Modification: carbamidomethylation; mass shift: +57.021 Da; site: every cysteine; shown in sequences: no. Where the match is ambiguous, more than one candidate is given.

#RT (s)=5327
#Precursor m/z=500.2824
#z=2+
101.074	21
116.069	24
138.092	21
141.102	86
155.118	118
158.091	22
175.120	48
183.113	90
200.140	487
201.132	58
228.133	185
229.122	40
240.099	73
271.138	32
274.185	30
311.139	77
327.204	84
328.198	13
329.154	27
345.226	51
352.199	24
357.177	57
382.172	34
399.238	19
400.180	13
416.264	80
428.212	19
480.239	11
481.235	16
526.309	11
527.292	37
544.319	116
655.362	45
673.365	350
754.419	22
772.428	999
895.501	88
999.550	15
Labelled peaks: 175.120: y1+, 274.185: y2+, 345.226: y3+, 416.264: y4+, 544.319: y5+, 673.365: y6+, 772.428: y7+, 228.133: b2+, 327.204: b3+, 158.091: y1-NH3+, 328.198: y3-NH3+, 399.238: y4-NH3+, 527.292: y5-NH3+, 655.362: y6-H2O+, 754.419: y7-H2O+, 200.140: a2+, 357.177: internal-VEQ, 428.212: internal-VEQA
ID: NIVEQAAVR (high, 99%)
Mass error: -0.6 ppm | Precursor neutral mass: 998.550 Da | Order not fixed by the main ion series: N1-I2

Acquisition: Sample details: organism: Hordeum vulgare; material: seed embryo; extract: phosphopeptide enrichment (HAMMOC). Peptides were produced with trypsin as the protease. Instrument used: TripleTOF 5600.